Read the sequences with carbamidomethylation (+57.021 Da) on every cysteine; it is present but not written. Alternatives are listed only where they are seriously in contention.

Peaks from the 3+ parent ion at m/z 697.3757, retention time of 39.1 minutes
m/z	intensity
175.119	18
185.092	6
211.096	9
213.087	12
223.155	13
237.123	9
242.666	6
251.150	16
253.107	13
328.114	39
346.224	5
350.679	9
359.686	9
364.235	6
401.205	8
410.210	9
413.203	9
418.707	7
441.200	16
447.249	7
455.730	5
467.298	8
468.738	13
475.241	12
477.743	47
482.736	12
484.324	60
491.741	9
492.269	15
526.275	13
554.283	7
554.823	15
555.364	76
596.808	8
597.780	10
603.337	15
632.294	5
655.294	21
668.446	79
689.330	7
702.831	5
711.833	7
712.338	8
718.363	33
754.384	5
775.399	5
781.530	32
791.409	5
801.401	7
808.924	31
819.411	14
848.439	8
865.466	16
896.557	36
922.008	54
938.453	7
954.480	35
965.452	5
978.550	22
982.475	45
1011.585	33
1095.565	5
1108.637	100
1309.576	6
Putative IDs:
  RGNFKDTYPDDLLAPVLR | firm, 99%
Modifications: none; Mass error: +4.6 ppm; Intensity explained: 70%; Bond coverage: 12 of 17; Protein match: 3-ketoacyl-CoA thiolase 2, peroxisomal (PED1, Q56WD9); Taxon: Arabidopsis thaliana
Peak annotations:
175.119	18	y1
185.092	6	internal PD-CO
211.096	9	?
213.087	12	internal PD
223.155	13	?
237.123	9	?
242.666	6	y4 2+
251.150	16	?
253.107	13	?
328.114	39	internal PDD
346.224	5	?
350.679	9	b6-H2O 2+
359.686	9	b6 2+
364.235	6	?
401.205	8	b7-H2O 2+
410.210	9	b7 2+
413.203	9	?
418.707	7	?
441.200	16	internal PDDL
447.249	7	a4
455.730	5	?
467.298	8	y4-NH3
468.738	13	?
475.241	12	b4
477.743	47	?
482.736	12	b8-H2O 2+
484.324	60	y4
491.741	9	b8 2+
492.269	15	?
526.275	13	?
554.283	7	internal PDDLL
554.823	15	y10 2+
555.364	76	y5
596.808	8	?
597.780	10	b10 2+
603.337	15	b5
632.294	5	?
655.294	21	b11 2+
668.446	79	y6
689.330	7	?
702.831	5	b12-H2O 2+
711.833	7	b12 2+
712.338	8	b12 2+ isotope
718.363	33	b6
754.384	5	?
775.399	5	?
781.530	32	y7
791.409	5	?
801.401	7	b7-H2O
808.924	31	?
819.411	14	b7
848.439	8	?
865.466	16	?
896.557	36	y8
922.008	54	?
938.453	7	?
954.480	35	a8
965.452	5	b8-NH3
978.550	22	?
982.475	45	b8
1011.585	33	y9
1095.565	5	?
1108.637	100	y10
1309.576	6	b11

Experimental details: The sample is from Arabidopsis thaliana. Sample details: strain: Columbia-0; material: germinating seeds; genotype: wild type; extract: total protein, chloroform/methanol precipitation, tryptic digest. Peptides were generated by digestion with trypsin. MS instrument: Q Exactive HF | fragmentation: HCD.